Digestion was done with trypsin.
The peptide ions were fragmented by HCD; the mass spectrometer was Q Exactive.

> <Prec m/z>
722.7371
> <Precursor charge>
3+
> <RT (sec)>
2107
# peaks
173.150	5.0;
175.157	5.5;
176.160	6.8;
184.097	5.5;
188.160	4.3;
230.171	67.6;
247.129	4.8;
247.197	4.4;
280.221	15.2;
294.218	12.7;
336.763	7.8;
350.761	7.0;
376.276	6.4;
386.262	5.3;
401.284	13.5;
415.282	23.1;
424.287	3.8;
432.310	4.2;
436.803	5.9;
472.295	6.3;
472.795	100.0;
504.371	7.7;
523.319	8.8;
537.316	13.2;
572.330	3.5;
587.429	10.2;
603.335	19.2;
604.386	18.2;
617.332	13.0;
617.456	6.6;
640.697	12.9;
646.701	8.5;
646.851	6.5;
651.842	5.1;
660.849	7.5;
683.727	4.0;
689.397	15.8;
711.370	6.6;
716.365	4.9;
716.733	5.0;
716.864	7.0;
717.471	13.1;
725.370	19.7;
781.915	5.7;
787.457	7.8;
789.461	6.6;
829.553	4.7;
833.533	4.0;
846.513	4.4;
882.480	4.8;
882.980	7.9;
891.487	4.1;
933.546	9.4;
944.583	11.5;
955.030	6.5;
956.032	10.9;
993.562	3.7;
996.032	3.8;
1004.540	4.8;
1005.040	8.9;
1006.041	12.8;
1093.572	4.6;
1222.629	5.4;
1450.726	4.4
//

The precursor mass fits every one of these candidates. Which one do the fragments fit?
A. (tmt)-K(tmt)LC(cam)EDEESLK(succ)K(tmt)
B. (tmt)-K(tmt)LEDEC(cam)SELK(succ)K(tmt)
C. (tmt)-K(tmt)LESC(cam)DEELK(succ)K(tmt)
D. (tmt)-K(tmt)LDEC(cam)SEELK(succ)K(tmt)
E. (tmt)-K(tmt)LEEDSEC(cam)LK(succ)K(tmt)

(tmt)-K(tmt)LEDEC(cam)SELK(succ)K(tmt), choice B. The counts of b and y ions that match are 10 for A, 19 for B, 12 for C, 13 for D and 12 for E.

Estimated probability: 90%
Matched peaks:
| m/z | ion |
|---|---|
| 230.171 | intact tag |
| 294.218 | b1^2 |
| 350.761 | b2^2 |
| 376.276 | y1 |
| 415.282 | b3^2 |
| 472.795 | b4^2 |
| 537.316 | b5^2 |
| 587.429 | b1 |
| 604.386 | y2 |
| 617.332 | b6^2 |
| 651.842 | b7-18^2 |
| 660.849 | b7^2 |
| 716.365 | b8-18^2 |
| 716.733 | precursor-18^3 |
| 716.864 | b8-18^2 iso1 |
| 717.471 | y3 |
| 725.370 | b8^2 |
| 781.915 | b9^2 |
| 829.553 | b3 |
| 846.513 | y4 |
| 933.546 | y5 |
| 944.583 | b4 |
| 1093.572 | y6 |
| 1222.629 | y7 |